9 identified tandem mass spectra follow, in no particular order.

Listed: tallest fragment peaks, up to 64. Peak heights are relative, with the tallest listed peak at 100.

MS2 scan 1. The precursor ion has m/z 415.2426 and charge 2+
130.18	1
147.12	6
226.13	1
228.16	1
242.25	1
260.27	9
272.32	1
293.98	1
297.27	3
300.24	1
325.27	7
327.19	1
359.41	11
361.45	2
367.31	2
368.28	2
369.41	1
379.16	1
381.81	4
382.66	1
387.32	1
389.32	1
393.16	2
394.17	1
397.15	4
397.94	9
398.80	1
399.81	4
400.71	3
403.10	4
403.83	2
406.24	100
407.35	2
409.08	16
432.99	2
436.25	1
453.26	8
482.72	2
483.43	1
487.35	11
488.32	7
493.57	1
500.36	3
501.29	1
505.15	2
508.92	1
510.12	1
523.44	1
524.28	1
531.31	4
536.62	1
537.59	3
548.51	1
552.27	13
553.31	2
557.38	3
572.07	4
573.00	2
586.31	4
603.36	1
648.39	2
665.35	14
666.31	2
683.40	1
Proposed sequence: ENVQVLK
Est. probability: 0.99
PTMs: none
Observed mass: 828.471 Da
Labelled peaks:
m/z 147.12: y1
m/z 260.27: y2
m/z 325.27: b3-H2O
m/z 359.41: y3
m/z 406.24: prec-H2O(2+)
m/z 453.26: b4-H2O
m/z 487.35: y4
m/z 552.27: b5-H2O
m/z 586.31: y5
m/z 665.35: b6-H2O
m/z 666.31: b6-H2O isotope

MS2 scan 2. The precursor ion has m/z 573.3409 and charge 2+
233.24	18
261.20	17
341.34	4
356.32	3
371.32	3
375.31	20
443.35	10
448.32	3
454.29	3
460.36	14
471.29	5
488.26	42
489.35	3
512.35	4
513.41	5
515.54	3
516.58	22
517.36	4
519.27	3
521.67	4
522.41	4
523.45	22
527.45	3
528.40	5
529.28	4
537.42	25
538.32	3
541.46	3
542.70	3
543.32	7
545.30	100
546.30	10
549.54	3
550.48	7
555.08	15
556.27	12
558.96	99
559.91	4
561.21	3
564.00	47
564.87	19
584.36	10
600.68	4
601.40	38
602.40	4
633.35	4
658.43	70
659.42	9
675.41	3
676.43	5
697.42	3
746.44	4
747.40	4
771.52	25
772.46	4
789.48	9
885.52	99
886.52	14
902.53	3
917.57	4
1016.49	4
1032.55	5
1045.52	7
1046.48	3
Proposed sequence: IFNLIPVMAK
Est. probability: 0.99
PTMs: none
Observed mass: 1144.667 Da
Labelled peaks:
m/z 233.24: a2
m/z 261.20: b2
m/z 375.31: b3
m/z 443.35: y8(2+)
m/z 448.32: y4
m/z 460.36: a4
m/z 471.29: b4-NH3
m/z 488.26: b4
m/z 489.35: b4 isotope
m/z 528.40: y5-NH3
m/z 545.30: y5
m/z 546.30: y5 isotope
m/z 564.00: prec-H2O(2+)
m/z 584.36: b5-NH3
m/z 601.40: b5
m/z 602.40: b5 isotope
m/z 658.43: y6
m/z 659.42: y6 isotope
m/z 771.52: y7
m/z 772.46: y7 isotope
m/z 885.52: y8
m/z 886.52: y8 isotope
m/z 1032.55: y9

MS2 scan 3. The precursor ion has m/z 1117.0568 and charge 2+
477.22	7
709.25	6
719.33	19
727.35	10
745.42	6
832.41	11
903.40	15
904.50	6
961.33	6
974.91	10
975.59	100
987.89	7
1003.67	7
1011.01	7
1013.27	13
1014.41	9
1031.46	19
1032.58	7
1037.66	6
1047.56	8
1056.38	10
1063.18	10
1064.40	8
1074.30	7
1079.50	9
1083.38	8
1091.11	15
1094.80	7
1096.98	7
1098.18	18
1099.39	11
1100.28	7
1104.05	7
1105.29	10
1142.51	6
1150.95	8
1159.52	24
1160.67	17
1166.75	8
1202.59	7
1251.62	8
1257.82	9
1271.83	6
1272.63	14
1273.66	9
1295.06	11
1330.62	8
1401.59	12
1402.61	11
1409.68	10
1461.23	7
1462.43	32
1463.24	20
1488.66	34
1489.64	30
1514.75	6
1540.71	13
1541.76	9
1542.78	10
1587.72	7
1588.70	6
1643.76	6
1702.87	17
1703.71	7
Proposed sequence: DGSGTIDVSELQQALELC(+57.02)GLK
Est. probability: 0.99
PTMs: carbamidomethylation on C18
Observed mass: 2232.099 Da
Labelled peaks:
m/z 477.22: y4
m/z 719.33: y6
m/z 727.35: b8-H2O
m/z 832.41: y7 or b9
m/z 903.40: y8
m/z 904.50: y8 isotope
m/z 961.33: b10
m/z 1031.46: y9
m/z 1032.58: y9 isotope
m/z 1056.38: b11-H2O
m/z 1074.30: b11
m/z 1142.51: y10-NH3
m/z 1159.52: y10
m/z 1160.67: y10 isotope
m/z 1202.59: b12
m/z 1272.63: y11
m/z 1273.66: y11 isotope
m/z 1330.62: b13
m/z 1401.59: b14 or y12
m/z 1488.66: y13
m/z 1489.64: y13 isotope
m/z 1514.75: b15
m/z 1587.72: y14
m/z 1588.70: y14 isotope
m/z 1643.76: b16
m/z 1702.87: y15
m/z 1703.71: y15 isotope

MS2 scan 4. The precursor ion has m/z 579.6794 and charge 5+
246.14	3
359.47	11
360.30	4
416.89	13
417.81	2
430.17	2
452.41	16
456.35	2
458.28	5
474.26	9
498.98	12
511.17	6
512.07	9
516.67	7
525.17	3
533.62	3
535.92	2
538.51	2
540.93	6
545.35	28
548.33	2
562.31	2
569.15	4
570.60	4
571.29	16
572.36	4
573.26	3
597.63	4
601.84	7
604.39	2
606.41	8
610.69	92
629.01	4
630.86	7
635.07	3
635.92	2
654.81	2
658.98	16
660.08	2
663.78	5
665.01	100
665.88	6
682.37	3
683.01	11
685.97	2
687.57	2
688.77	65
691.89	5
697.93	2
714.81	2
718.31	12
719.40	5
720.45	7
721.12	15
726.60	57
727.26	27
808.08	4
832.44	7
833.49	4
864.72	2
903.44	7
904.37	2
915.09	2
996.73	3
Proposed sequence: MNIDPFNAYTDENIWHALQHSHLK
Est. probability: 0.99
PTMs: none
Observed mass: 2893.361 Da
Labelled peaks:
m/z 246.14: b2
m/z 416.89: b7(2+)
m/z 452.41: b8(2+)
m/z 474.26: b4
m/z 571.29: b5
m/z 572.36: b5 isotope
m/z 610.69: y15(3+)
m/z 658.98: y16-H2O(3+) or y16-NH3(3+)
m/z 665.01: y16(3+)
m/z 688.77: y17(3+)
m/z 718.31: b6
m/z 719.40: b6 isotope
m/z 726.60: y18(3+)
m/z 832.44: b7
m/z 833.49: b7 isotope
m/z 903.44: b8
m/z 904.37: b8 isotope
m/z 996.73: y16(2+)

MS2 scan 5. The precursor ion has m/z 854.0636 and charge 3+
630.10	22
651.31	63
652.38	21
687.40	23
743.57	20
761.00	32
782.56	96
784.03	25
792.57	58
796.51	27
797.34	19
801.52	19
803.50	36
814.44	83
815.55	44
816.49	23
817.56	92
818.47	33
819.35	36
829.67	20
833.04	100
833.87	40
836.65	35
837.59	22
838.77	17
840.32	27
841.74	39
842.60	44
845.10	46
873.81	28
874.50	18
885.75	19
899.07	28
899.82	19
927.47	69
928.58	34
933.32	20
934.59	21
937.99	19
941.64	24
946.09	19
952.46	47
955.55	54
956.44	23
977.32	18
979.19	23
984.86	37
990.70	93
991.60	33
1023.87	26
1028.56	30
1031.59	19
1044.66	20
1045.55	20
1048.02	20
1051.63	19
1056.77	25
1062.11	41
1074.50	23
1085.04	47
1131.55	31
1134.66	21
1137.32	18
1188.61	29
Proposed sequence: YDIPVHVDC(+57.02)C(+57.02)LGGFLYPFMEK
Est. probability: 0.90
PTMs: carbamidomethylation on C9 and carbamidomethylation on C10
Observed mass: 2559.169 Da
Labelled peaks:
m/z 651.31: y5
m/z 652.38: y5 isotope
m/z 814.44: y6
m/z 815.55: y6 isotope
m/z 817.56: b14(2+)
m/z 873.81: b15(2+)
m/z 927.47: y7
m/z 928.58: y7 isotope
m/z 955.55: b16(2+)
m/z 1074.50: y8
m/z 1085.04: y18(2+)
m/z 1131.55: y9
m/z 1188.61: y10

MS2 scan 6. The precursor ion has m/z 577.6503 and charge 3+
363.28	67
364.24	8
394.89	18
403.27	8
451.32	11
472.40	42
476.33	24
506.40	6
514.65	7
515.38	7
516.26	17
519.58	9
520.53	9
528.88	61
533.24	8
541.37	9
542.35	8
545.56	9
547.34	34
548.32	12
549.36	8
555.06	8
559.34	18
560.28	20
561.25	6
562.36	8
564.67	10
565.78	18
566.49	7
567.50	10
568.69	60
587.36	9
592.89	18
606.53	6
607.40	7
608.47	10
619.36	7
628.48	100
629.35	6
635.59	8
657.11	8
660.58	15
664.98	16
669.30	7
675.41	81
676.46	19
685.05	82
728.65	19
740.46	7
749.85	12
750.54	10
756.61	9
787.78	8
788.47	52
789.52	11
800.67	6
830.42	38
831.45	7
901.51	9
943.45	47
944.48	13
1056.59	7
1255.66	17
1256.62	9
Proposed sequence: MTAVIADQLIQAISEK
Est. probability: 0.99
PTMs: none
Observed mass: 1729.929 Da
Labelled peaks:
m/z 363.28: y3
m/z 364.24: y3 isotope
m/z 394.89: y7(2+)
m/z 403.27: b4
m/z 451.32: y8(2+)
m/z 472.40: b9(2+)
m/z 476.33: y4
m/z 506.40: y9-H2O(2+)
m/z 515.38: y9(2+)
m/z 516.26: b5
m/z 528.88: b10(2+)
m/z 547.34: y5
m/z 548.32: y5 isotope
m/z 559.34: a6
m/z 587.36: b6
m/z 592.89: b11(2+)
m/z 608.47: y11(2+)
m/z 619.36: b12-H2O(2+)
m/z 628.48: b12(2+)
m/z 664.98: y12(2+)
m/z 675.41: y6
m/z 676.46: y6 isotope
m/z 685.05: b13(2+)
m/z 728.65: b14(2+)
m/z 749.85: y14(2+)
m/z 788.47: y7
m/z 789.52: y7 isotope
m/z 800.67: y15(2+)
m/z 830.42: b8
m/z 831.45: b8 isotope
m/z 901.51: y8
m/z 943.45: b9
m/z 944.48: b9 isotope
m/z 1056.59: b10
m/z 1255.66: b12
m/z 1256.62: b12 isotope

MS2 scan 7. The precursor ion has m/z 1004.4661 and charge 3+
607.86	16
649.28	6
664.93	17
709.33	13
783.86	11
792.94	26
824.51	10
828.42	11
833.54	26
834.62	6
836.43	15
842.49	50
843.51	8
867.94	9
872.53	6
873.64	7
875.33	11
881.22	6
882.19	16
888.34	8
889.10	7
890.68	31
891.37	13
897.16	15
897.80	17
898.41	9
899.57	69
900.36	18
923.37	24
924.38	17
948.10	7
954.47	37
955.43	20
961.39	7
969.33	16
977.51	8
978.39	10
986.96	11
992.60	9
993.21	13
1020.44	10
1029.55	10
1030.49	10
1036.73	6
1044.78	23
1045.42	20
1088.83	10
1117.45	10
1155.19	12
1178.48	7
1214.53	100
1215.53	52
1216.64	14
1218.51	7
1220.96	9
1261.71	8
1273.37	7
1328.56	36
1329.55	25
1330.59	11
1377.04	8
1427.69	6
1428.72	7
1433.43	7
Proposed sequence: RQTTDSFSPGTGSMMVNPYPDFFTSLK
Est. probability: 0.90
PTMs: none
Observed mass: 3010.376 Da
Labelled peaks:
m/z 607.86: y10(2+)
m/z 664.93: y11(2+)
m/z 783.86: b15-H2O(2+)
m/z 792.94: b15(2+)
m/z 833.54: b16-H2O(2+)
m/z 836.43: b7 or y14-H2O(2+)
m/z 842.49: b16(2+)
m/z 899.57: b17(2+)
m/z 923.37: b8
m/z 924.38: b8 isotope
m/z 948.10: b18(2+)
m/z 954.47: y8
m/z 955.43: y8 isotope
m/z 1020.44: b9
m/z 1029.55: b19(2+)
m/z 1045.42: y19(2+)
m/z 1117.45: y9
m/z 1178.48: b11
m/z 1214.53: y10
m/z 1215.53: y10 isotope
m/z 1218.51: b12-NH3
m/z 1328.56: y11
m/z 1329.55: y11 isotope
m/z 1377.04: b25(2+)
m/z 1427.69: y12

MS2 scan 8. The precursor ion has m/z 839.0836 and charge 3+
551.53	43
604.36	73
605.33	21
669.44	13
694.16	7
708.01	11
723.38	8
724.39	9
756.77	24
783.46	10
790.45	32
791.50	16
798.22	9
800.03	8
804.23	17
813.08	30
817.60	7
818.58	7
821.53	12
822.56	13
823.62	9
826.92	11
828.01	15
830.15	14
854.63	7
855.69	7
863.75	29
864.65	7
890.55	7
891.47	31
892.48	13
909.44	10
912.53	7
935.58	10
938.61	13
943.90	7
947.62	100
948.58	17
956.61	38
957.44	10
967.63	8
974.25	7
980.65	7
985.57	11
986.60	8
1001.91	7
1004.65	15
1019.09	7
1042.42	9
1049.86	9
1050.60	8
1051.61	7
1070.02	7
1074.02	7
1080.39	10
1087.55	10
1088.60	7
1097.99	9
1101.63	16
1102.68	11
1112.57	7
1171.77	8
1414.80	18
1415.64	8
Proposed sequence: IAEVIKEEEEDEPITWPGQFR
Est. probability: 0.90
PTMs: none
Observed mass: 2514.229 Da
Labelled peaks:
m/z 551.53: y9(2+)
m/z 604.36: y5
m/z 605.33: y5 isotope
m/z 708.01: b12(2+)
m/z 756.77: b13(2+)
m/z 783.46: b7
m/z 790.45: y6
m/z 791.50: y6 isotope
m/z 813.08: b14(2+)
m/z 854.63: b15-H2O(2+)
m/z 863.75: b15(2+)
m/z 891.47: y7
m/z 892.48: y7 isotope
m/z 912.53: b8
m/z 947.62: b16-H2O(2+)
m/z 956.61: b16(2+)
m/z 1004.65: y8
m/z 1097.99: b19(2+)
m/z 1101.63: y9
m/z 1102.68: y9 isotope
m/z 1414.80: b12
m/z 1415.64: b12 isotope

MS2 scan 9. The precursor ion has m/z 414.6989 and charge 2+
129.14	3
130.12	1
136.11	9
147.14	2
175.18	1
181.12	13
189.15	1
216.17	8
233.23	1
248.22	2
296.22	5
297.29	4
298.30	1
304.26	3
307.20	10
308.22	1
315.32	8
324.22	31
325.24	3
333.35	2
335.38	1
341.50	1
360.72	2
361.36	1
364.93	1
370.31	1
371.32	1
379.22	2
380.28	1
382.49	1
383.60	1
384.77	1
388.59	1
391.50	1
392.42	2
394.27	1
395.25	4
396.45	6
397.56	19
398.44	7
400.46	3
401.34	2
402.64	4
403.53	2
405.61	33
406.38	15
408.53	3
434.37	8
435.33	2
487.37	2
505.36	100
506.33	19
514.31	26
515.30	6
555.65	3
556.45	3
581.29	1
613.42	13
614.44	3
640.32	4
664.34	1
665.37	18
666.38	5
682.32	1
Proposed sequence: YC(+57.02)ASVTK
Est. probability: 0.99
PTMs: carbamidomethylation on C2
Observed mass: 827.383 Da
Labelled peaks:
m/z 129.14: y1-H2O
m/z 147.14: y1
m/z 248.22: y2
m/z 296.22: a2
m/z 307.20: b2-NH3
m/z 324.22: b2
m/z 333.35: y6(2+)
m/z 395.25: b3
m/z 405.61: prec-H2O(2+)
m/z 434.37: y4
m/z 435.33: y4 isotope
m/z 505.36: y5
m/z 506.33: y5 isotope
m/z 665.37: y6
m/z 666.38: y6 isotope

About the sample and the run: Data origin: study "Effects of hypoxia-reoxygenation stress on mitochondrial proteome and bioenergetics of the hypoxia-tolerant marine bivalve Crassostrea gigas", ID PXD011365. The analysed material came from Magallana gigas. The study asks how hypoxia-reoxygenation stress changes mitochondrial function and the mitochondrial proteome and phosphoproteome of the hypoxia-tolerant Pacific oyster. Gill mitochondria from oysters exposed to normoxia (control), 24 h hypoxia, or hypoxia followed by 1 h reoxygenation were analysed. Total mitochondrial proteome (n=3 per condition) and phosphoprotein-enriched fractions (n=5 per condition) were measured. Protease: trypsin. Fragment tolerance: 0.5 m/z.